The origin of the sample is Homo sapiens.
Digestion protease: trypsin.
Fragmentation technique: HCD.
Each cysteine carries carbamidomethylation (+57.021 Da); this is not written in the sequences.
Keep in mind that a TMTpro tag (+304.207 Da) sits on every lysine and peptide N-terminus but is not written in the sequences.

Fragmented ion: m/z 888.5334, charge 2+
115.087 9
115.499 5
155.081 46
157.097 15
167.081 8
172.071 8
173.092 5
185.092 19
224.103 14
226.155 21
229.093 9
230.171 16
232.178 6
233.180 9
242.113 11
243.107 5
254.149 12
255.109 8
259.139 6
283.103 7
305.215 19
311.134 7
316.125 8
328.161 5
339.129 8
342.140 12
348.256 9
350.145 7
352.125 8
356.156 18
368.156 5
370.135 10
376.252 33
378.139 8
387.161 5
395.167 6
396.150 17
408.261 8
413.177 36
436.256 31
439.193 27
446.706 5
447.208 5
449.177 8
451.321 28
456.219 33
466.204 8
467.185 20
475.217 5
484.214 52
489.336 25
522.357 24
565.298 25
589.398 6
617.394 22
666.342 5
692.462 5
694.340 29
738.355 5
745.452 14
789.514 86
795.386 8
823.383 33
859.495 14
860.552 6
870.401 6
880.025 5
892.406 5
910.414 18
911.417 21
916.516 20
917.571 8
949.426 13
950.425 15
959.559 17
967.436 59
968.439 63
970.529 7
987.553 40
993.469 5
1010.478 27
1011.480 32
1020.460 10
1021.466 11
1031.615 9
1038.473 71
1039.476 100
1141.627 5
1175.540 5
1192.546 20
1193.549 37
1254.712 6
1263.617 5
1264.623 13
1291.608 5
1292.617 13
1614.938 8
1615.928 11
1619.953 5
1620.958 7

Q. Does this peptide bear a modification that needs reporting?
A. No reportable modification.

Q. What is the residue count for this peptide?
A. A total of 12 residues.

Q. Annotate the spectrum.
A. 451.321 [y1]; 522.357 [y2]; 692.462 [y4]; 789.514 [y5]; 860.552 [y6]; 917.571 [y7]; 1031.615 [y8]; 376.252 [b1]; 489.336 [b2]; 617.394 [b3]; 745.452 [b4]; 859.495 [b5]; 916.516 [b6]; 987.553 [b7]; 1141.627 [b9]; 1254.712 [b10]; 970.529 [b7-17]; 348.256 [a1]; 589.398 [a3]; 959.559 [a7]; 880.025 [p-17(2+)]; 243.107 [internal-NGA]; 305.215 [tag ion]

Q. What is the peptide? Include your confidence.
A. ALQQNGAPGIAK
Est. probability: 99%

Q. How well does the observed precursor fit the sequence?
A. The calculated m/z is 888.5348, so the error is -1.6 ppm.

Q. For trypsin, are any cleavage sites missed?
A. No missed sites.

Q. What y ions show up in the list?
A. y1, y2, y4, y5, y6, y7 and y8.